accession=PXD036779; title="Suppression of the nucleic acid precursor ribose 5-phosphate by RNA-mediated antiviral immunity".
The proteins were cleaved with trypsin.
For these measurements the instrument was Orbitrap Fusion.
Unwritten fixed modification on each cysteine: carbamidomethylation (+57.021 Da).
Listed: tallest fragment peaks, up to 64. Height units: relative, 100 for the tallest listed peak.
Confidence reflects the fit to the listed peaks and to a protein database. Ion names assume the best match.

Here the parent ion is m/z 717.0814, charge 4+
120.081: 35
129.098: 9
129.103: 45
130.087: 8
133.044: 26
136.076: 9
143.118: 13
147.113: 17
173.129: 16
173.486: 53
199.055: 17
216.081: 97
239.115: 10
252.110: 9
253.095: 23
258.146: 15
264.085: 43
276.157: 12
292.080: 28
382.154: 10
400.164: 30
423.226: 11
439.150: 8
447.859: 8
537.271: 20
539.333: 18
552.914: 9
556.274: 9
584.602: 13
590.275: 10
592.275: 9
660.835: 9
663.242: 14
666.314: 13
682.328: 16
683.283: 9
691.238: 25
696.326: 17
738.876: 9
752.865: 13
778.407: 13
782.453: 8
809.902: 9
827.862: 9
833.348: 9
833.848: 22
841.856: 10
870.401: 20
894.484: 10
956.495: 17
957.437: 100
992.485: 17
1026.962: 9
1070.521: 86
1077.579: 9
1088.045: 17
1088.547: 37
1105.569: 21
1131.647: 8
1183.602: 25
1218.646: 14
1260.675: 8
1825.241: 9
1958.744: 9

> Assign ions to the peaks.
| m/z | ion |
|---|---|
| 957.437 | y8 |
| 1070.521 | y9 |
| 129.103 | y1-18 |
| 264.085 | a2 |
| 1088.547 | y19^2+ isotope |
| 120.081 | Imm-F |
| 400.164 | int FDH |
| 292.080 | b2 |
| 133.044 | a1 |
| 691.238 | b5 |
| 1183.602 | y10 |
| 253.095 | int DH |
| 870.401 | y7 |
| 537.271 | y4 |
| 1088.045 | y19^2+ |
| 147.113 | y1 |
| 258.146 | y2-18 |
| 663.242 | a5 |
| 666.314 | y5 |
| 276.157 | y2 |
| 423.226 | y3 |
| 841.856 | b14^2+ |
| 660.835 | y11^2+ |
| 252.110 | int NH |
| 833.348 | b14-17^2+ |
| 1026.962 | b18^2+ |
| 439.150 | b3 |
| 130.087 | y1-17 |

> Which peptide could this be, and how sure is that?
CMFDHPDADKTLNHLISGFENFEK
Confidence: very high
Also possible: none

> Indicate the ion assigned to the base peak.
That peak, m/z 957.437, is y8: the last 8 residues (SGFENFEK), charge 1+.